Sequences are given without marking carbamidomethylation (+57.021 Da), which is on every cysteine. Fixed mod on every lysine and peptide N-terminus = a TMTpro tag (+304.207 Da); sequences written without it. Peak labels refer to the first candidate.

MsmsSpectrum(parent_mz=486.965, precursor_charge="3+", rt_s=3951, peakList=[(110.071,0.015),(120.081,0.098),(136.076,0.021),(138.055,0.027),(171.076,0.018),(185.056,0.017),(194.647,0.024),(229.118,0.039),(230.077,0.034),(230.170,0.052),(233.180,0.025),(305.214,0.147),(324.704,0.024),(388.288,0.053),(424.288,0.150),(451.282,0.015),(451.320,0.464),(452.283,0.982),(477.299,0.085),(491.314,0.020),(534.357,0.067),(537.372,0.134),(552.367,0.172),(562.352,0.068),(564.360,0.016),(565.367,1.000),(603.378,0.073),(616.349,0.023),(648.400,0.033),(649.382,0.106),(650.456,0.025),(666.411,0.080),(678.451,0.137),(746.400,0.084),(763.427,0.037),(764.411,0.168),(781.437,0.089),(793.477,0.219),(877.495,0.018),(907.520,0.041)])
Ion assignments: 451.320 = y1 +K, 552.367 = y2 +T, 666.411 = y3 +N, 781.437 = y4 +D, 452.283 = b1 +F, 565.367 = b2 +I, 678.451 = b3 +I, 793.477 = b4 +D, 907.520 = b5 +N, 534.357 = y2-H2O, 648.400 = y3-H2O, 649.382 = y3-NH3, 324.704 = y3-H2O^2, 763.427 = y4-H2O, 764.411 = y4-NH3, 877.495 = y5-NH3, 424.288 = a1, 537.372 = a2, 650.456 = a3, 229.118 = ID internal, 230.077 = DN internal, 120.081 = immonium F, 305.214 = intact tag
Candidate: FIIDNTK
Reliability: highly likely, 90%
Molecular formula: C55[13C]14H113N11[15N]4O18; Matched intensity: 87%; Bonds covered: 6 of 6

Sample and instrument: Source species: Rattus norvegicus. Sample details: material: hippocampus; time: young adult (8 weeks old at start); tmt mix: ethanol gavage and water gavage rats; fraction: 14. Protease used: trypsin. The data come from Q Exactive HF.